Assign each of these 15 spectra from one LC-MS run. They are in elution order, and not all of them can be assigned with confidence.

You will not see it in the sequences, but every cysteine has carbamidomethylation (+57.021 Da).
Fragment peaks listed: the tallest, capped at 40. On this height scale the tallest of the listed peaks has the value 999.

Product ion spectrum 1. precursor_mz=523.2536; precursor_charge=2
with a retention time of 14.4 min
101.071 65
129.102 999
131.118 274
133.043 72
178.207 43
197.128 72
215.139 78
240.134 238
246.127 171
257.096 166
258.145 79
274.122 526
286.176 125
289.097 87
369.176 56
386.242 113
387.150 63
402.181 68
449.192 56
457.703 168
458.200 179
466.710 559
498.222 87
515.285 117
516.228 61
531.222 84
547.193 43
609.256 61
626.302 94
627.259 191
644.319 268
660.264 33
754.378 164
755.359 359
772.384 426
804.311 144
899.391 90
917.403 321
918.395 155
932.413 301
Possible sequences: unidentified

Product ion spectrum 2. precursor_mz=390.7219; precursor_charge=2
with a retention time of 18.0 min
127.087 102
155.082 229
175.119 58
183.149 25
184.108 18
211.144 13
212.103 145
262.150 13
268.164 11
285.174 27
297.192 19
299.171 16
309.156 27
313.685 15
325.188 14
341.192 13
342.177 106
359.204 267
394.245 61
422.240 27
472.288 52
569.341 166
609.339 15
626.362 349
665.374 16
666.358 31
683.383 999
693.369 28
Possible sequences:
  PGGPLPSR: 90%
Annotation:
- 127.087: a2
- 155.082: b2
- 175.119: y1
- 183.149: int(PL-CO)
- 184.108: a3
- 211.144: int(PL)
- 212.103: b3
- 262.150: y2
- 268.164: int(GPL)
- 285.174: y5^2
- 309.156: b4
- 313.685: y6^2
- 325.188: int(GGPL)
- 341.192: y3-H2O
- 342.177: y3-NH3
- 359.204: y3
- 394.245: a5
- 422.240: b5
- 472.288: y4
- 569.341: y5
- 609.339: y6-NH3
- 626.362: y6
- 665.374: y7-H2O
- 666.358: y7-NH3
- 683.383: y7

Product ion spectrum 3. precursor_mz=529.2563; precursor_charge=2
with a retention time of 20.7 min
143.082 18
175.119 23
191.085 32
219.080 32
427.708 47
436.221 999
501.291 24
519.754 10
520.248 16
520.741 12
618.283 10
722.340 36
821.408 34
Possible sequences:
  SMVTRCFR at M+1: 65%
Annotation:
- 175.119: y1
- 191.085: a2
- 219.080: b2
- 519.754: precursor-H2O^2
- 520.248: precursor-NH3^2
- 722.340: y5-NH3
- 821.408: y6-NH3

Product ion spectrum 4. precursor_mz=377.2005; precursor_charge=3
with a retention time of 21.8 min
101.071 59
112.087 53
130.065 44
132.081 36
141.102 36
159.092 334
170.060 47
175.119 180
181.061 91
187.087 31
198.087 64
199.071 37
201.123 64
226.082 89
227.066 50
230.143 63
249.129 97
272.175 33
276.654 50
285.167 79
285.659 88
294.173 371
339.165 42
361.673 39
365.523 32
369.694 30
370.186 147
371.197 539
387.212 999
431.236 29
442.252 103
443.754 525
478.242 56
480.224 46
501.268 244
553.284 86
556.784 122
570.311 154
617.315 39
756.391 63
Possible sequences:
  QDLWQQRR: 99%
Annotation:
- 101.071: a1
- 112.087: R-NH3 immonium
- 159.092: W immonium
- 175.119: y1
- 226.082: b2-H2O
- 227.066: b2-NH3
- 230.143: y3^2
- 285.167: int(QR)
- 285.659: y4-NH3^2
- 294.173: y4^2
- 339.165: b3-H2O
- 371.197: precursor-H2O^3
- 387.212: y5^2
- 442.252: y3-NH3
- 443.754: y6^2
- 478.242: b7^2
- 501.268: y7^2
- 570.311: y4-NH3
- 756.391: y5-NH3

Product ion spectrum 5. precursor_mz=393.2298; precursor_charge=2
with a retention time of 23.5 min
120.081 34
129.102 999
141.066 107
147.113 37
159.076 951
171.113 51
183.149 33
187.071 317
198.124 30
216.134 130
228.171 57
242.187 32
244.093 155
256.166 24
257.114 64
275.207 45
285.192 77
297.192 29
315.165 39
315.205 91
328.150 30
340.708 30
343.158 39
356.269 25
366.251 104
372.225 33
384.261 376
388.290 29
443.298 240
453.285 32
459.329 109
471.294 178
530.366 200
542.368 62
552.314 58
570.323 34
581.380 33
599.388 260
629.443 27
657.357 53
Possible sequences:
  DAGVKVS[-18.0106]K: 90%
Annotation:
- 129.102: y1-H2O
- 147.113: y1
- 159.076: a2
- 187.071: b2
- 198.124: y2-H2O
- 216.134: y2
- 228.171: int(VK)
- 244.093: b3
- 285.192: int(GVK)
- 297.192: y3-H2O
- 315.165: a4
- 315.205: y3
- 343.158: b4
- 384.261: int(GVKV)
- 443.298: y4
- 542.368: y5
- 552.314: b6-H2O
- 570.323: b6
- 581.380: y6-H2O
- 599.388: y6

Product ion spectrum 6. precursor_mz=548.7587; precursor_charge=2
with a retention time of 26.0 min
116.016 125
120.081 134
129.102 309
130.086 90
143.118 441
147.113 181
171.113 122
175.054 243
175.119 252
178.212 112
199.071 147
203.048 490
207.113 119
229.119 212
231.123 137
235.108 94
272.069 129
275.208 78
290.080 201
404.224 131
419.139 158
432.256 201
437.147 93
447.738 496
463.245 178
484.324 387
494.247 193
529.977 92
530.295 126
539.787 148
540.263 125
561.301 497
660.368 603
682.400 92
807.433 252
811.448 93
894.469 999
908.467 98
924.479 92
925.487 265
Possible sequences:
  [+42.0106]-CSFVEKER: 90%
Annotation:
- 120.081: F immonium
- 175.054: a1
- 175.119: y1
- 203.048: b1
- 207.113: int(SF-CO)
- 229.119: int(VE)
- 235.108: int(SF)
- 272.069: b2-H2O
- 290.080: b2
- 404.224: y6^2
- 419.139: b3-H2O
- 432.256: y3
- 437.147: b3
- 447.738: y7^2
- 561.301: y4
- 660.368: y5
- 807.433: y6
- 894.469: y7

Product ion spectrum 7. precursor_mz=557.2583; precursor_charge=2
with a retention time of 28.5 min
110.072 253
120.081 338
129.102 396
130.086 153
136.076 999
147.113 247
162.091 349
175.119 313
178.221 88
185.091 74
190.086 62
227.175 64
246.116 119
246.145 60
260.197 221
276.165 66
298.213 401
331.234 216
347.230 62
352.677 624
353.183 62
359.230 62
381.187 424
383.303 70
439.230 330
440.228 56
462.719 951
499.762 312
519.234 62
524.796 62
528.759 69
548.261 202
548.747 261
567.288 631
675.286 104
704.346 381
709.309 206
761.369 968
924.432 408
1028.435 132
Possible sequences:
  [+42.0106]-FYGHQYTR: 90%
Annotation:
- 110.072: H immonium
- 120.081: F immonium
- 136.076: Y immonium
- 162.091: a1
- 175.119: y1
- 190.086: b1
- 276.165: y2
- 352.677: y5^2
- 381.187: y6^2
- 439.230: y3
- 462.719: y7^2
- 548.747: precursor-NH3^2
- 567.288: y4
- 675.286: b5
- 704.346: y5
- 761.369: y6
- 924.432: y7

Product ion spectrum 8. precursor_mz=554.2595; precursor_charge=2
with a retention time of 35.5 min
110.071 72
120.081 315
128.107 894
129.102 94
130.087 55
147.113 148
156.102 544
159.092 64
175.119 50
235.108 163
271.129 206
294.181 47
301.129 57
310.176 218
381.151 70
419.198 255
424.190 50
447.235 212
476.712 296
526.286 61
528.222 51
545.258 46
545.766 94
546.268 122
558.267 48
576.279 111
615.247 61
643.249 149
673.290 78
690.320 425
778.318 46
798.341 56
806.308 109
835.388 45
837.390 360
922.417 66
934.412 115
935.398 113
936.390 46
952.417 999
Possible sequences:
  [+42.0106]-LDFNEHYK: 85%
Annotation:
- 110.071: H immonium
- 120.081: F immonium
- 128.107: a1
- 129.102: y1-H2O
- 130.087: y1-NH3
- 147.113: y1
- 156.102: b1
- 271.129: b2
- 301.129: int(HY)
- 310.176: y2
- 381.151: int(NEH)
- 419.198: y6^2
- 447.235: y3
- 476.712: y7^2
- 528.222: int(FNEH)
- 545.258: precursor-H2O^2
- 558.267: y4-H2O
- 576.279: y4
- 673.290: y5-NH3
- 690.320: y5
- 798.341: b6
- 837.390: y6
- 934.412: y7-H2O
- 935.398: y7-NH3
- 952.417: y7

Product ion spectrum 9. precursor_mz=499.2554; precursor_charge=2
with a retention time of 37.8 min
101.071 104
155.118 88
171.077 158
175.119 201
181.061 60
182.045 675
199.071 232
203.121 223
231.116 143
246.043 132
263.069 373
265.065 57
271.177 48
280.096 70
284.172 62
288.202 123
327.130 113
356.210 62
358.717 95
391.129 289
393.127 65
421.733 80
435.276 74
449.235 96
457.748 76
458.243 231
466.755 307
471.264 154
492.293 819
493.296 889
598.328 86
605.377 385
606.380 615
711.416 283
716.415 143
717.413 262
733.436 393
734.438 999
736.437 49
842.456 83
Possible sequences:
  DM[+15.9949]QLGFLR at M+2: 99%
Annotation:
- 101.071: Q immonium
- 175.119: y1
- 199.071: b2-CH4SO
- 263.069: b2
- 271.177: y2-NH3
- 288.202: y2
- 327.130: b3-CH4SO
- 391.129: b3
- 435.276: y3
- 492.293: y4
- 605.377: y5
- 606.380: y5 M+1
- 716.415: y6-NH3
- 717.413: y6-NH3 M+1
- 733.436: y6
- 734.438: y6 M+1

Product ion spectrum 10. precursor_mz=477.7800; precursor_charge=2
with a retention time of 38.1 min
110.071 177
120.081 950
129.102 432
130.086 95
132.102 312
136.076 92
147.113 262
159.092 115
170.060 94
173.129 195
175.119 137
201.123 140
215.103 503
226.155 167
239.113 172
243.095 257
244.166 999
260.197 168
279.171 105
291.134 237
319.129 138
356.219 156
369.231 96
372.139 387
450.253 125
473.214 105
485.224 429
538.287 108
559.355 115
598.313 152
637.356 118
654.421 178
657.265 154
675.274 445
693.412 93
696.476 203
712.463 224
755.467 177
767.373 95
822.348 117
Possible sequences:
  [+26.0157]-SEEILIPK: 90%
Annotation:
- 129.102: y1-H2O
- 130.086: y1-NH3
- 147.113: y1
- 215.103: a2
- 226.155: y2-H2O
- 243.095: b2
- 244.166: y2
- 356.219: int(EIL)
- 372.139: b3
- 485.224: b4
- 598.313: b5
- 712.463: y6

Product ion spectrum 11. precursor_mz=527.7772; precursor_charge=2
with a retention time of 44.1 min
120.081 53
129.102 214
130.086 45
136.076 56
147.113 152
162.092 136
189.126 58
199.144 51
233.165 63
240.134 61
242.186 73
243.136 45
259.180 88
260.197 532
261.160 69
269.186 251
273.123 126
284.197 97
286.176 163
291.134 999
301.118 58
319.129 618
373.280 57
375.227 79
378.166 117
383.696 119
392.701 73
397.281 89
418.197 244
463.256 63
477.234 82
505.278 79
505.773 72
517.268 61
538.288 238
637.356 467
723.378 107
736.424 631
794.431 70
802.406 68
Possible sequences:
  [+26.0157]-EYVVYDLK: 85%
Annotation:
- 129.102: y1-H2O
- 130.086: y1-NH3
- 136.076: Y immonium
- 147.113: y1
- 199.144: int(VV)
- 242.186: y2-H2O
- 260.197: y2
- 291.134: a2
- 301.118: b2-H2O
- 319.129: b2
- 375.227: y3
- 378.166: int(VYD)
- 418.197: b3
- 477.234: int(VVYD)
- 517.268: b4
- 538.288: y4
- 637.356: y5
- 736.424: y6

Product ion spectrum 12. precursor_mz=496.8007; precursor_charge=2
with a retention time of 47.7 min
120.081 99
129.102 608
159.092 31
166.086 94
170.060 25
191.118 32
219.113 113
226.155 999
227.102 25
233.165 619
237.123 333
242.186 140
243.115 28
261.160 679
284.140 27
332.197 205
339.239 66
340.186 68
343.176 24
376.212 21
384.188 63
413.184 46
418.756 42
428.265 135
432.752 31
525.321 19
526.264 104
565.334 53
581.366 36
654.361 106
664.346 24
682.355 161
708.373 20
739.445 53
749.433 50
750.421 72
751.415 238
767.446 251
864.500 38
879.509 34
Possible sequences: unknown

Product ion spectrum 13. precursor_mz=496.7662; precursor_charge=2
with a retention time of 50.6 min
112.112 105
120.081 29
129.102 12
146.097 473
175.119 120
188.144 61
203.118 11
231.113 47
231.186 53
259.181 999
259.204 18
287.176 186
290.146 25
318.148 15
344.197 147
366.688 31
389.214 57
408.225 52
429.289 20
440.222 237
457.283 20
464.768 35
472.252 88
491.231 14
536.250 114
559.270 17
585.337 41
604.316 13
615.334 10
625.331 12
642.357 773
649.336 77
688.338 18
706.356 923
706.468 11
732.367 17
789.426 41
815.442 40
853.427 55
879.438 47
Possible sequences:
  [+26.0157]-IFGLM[+15.9949]VDR: 70%
Annotation:
- 112.112: a1
- 120.081: F immonium
- 175.119: y1
- 259.181: a2
- 287.176: b2
- 290.146: y2
- 318.148: int(GLM[+15.9949])
- 344.197: b3
- 389.214: y3
- 429.289: a4
- 457.283: b4
- 464.768: precursor-CH4SO^2
- 472.252: y4-CH4SO
- 536.250: y4
- 585.337: y5-CH4SO
- 604.316: b5
- 642.357: y6-CH4SO
- 649.336: y5
- 688.338: y6-H2O
- 706.356: y6
- 789.426: y7-CH4SO
- 853.427: y7

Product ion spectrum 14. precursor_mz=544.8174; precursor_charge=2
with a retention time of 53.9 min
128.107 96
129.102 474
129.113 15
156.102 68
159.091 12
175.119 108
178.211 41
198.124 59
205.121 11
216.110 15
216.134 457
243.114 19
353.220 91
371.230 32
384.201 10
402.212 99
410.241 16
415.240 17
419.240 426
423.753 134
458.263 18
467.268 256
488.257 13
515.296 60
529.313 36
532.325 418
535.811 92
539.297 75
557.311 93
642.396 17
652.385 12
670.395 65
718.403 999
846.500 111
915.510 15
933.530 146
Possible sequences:
  [+42.0106]-LSKWLPFR: 90%
Annotation:
- 128.107: a1
- 129.113: R immonium
- 156.102: b1
- 159.091: W immonium
- 175.119: y1
- 198.124: int(SK-H2O)
- 216.134: int(SK)
- 353.220: b3-H2O
- 371.230: b3
- 402.212: y3-NH3
- 415.240: y6-NH3^2
- 419.240: y3
- 423.753: y6^2
- 458.263: y7-H2O^2
- 467.268: y7^2
- 515.296: y4-NH3
- 529.313: a4
- 532.325: y4
- 535.811: precursor-H2O^2
- 539.297: b4-H2O
- 557.311: b4
- 642.396: a5
- 652.385: b5-H2O
- 670.395: b5
- 718.403: y5
- 846.500: y6
- 933.530: y7

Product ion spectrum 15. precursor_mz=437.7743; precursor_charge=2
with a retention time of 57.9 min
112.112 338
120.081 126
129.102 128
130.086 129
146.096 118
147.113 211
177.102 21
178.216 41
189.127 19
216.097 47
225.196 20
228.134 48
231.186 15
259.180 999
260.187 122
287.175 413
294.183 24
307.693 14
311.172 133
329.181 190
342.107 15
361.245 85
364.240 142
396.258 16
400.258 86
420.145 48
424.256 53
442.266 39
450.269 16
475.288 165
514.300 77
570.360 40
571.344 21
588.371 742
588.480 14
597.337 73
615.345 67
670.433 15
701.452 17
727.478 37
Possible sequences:
  [+26.0157]-FLINTIK: 70%
  [+26.0157]-FLINTLK: 5%
Annotation for the first candidate:
- 120.081: F immonium
- 129.102: y1-H2O
- 130.086: y1-NH3
- 146.096: a1
- 147.113: y1
- 216.097: int(NT)
- 228.134: int(IN)
- 259.180: a2
- 287.175: b2
- 311.172: int(INT-H2O)
- 329.181: int(INT)
- 361.245: y3
- 400.258: b3
- 442.266: int(LINT)
- 475.288: y4
- 514.300: b4
- 570.360: y5-H2O
- 571.344: y5-NH3
- 588.371: y5
- 597.337: b5-H2O
- 615.345: b5
- 701.452: y6

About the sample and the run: Synthetic tryptic peptides representing human proteins were made in pools of about 1,000 peptides and measured by LC-MS/MS. Runs differ by peptide pool and by fragmentation method (HCD, CID, ETD, EThCD), to build a spectral library for deep-learning spectrum prediction. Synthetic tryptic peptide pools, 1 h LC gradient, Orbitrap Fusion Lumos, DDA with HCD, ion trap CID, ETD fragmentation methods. The sample: run type: standard; material: synthetic tryptic peptide pool. Acquired with HCD fragmentation. Origin: chemical peptide synthesis.